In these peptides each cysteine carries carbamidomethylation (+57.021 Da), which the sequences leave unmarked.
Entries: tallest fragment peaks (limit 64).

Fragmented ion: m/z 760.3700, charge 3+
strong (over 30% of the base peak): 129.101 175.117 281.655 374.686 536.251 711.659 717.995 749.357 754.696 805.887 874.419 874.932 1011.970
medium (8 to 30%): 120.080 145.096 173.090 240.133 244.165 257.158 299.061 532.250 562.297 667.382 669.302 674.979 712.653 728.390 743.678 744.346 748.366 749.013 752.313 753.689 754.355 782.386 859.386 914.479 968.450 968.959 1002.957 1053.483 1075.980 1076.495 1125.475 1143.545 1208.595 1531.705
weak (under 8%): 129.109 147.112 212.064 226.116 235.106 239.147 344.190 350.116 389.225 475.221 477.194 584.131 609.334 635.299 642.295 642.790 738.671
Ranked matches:
#1 KQSGMHLTLPDAHDADSGSRR (prob. 99%)
Molecular formula: C92H151N33O33S | Intensity explained: 63% | Backbone bonds with an ion: 11 of 20 | Protein match: Tetratricopeptide repeat protein 7A (TTC7A, Q9ULT0) | Position in protein: 656-676 | Organism: Homo sapiens | Neutral mass: 2278.088 Da | Order not fixed by the main ion series: G4-M5, T8-L9, P10-D11, A12-D14, A15-D16, S17-R20
Peak identities:
120.080	b2-18(2+)
175.117	y1
239.147	b2-18
240.133	b2-17
257.158	b2
281.655	y5(2+)
344.190	b3
374.686	y7(2+)
532.250	b5
536.251	y10(2+)
562.297	y5
642.295	y12(2+)
669.302	b6
674.979	y19(3+)
748.366	y7
749.357	y14(2+)
754.355	parent-18(3+)
754.696	parent-17(3+)
782.386	b7
805.887	y15(2+)
859.386	b16(2+)
874.419	y16(2+)
968.450	y18(2+)
968.959	y18(2+) iso1
1002.957	y19-18(2+)
1011.970	y19(2+)
1053.483	y10-18
1075.980	y20(2+)
1208.595	b11
1531.705	b14

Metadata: Sample from Homo sapiens. Digestion protease: trypsin. Tandem mass spectra were obtained by HCD.